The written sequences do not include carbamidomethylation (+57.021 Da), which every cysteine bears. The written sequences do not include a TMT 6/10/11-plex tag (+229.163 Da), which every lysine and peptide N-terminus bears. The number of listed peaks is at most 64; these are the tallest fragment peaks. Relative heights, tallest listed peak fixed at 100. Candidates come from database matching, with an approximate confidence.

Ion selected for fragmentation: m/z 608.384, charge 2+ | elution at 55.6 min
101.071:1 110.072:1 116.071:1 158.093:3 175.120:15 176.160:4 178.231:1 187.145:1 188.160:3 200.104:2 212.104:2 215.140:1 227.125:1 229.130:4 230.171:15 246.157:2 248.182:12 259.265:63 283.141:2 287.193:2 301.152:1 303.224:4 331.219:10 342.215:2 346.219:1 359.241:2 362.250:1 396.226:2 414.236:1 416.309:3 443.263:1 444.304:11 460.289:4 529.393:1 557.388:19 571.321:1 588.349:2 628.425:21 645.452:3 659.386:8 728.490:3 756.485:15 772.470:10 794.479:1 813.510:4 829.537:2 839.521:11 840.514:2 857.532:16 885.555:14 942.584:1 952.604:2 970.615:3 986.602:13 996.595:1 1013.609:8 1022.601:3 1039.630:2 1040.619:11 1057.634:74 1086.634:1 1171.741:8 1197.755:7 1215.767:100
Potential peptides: {"TLLAQTLAR": "firm, 99%"}
Mods: only the fixed ones | Elemental formula: C51[13C]4H99N14[15N]O15 | Calculated monoisotopic mass: 1214.7550 Da | Intensity explained: 57% | Bond coverage: 8 of 8 | Species: Bacillus subtilis
Labelled peaks:
101.071 1 immonium Q
110.072 1 ?
116.071 1 ?
158.093 3 y(1)-17
175.120 15 y(1)
176.160 4 ?
178.231 1 ?
187.145 1 ?
188.160 3 ?
200.104 2 ?
212.104 2 ?
215.140 1 ?
227.125 1 ?
229.130 4 y(2)-17
230.171 15 whole tag
246.157 2 y(2)
248.182 12 ?
259.265 63 ?
283.141 2 internal AQT-18
287.193 2 ?
301.152 1 internal AQT
303.224 4 a(1)
331.219 10 b(1)
342.215 2 y(3)-17
346.219 1 ?
359.241 2 y(3)
362.250 1 ?
396.226 2 ?
414.236 1 internal LAQT
416.309 3 a(2)
443.263 1 y(4)-17
444.304 11 b(2)
460.289 4 y(4)
529.393 1 a(3)
557.388 19 b(3)
571.321 1 y(5)-17
588.349 2 y(5)
628.425 21 b(4)
645.452 3 ?
659.386 8 y(6)
728.490 3 a(5)
756.485 15 b(5)
772.470 10 y(7)
794.479 1 ?
813.510 4 ?
829.537 2 a(6)
839.521 11 b(6)-18
840.514 2 b(6)-17
857.532 16 b(6)
885.555 14 y(8)
942.584 1 ?
952.604 2 b(7)-18
970.615 3 b(7)
986.602 13 ?
996.595 1 ?
1013.609 8 ?
1022.601 3 ?
1039.630 2 ?
1040.619 11 ?
1057.634 74 ?
1086.634 1 ?
1171.741 8 ?
1197.755 7 ?
1215.767 100 prec

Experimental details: Sample from Bacillus subtilis PY79. Conditions of this sample: strain: PY79; material: mature spores; extract: high pH reversed-phase peptide fraction; fraction: 8. The sample was digested using trypsin. For these measurements the instrument was Orbitrap Fusion.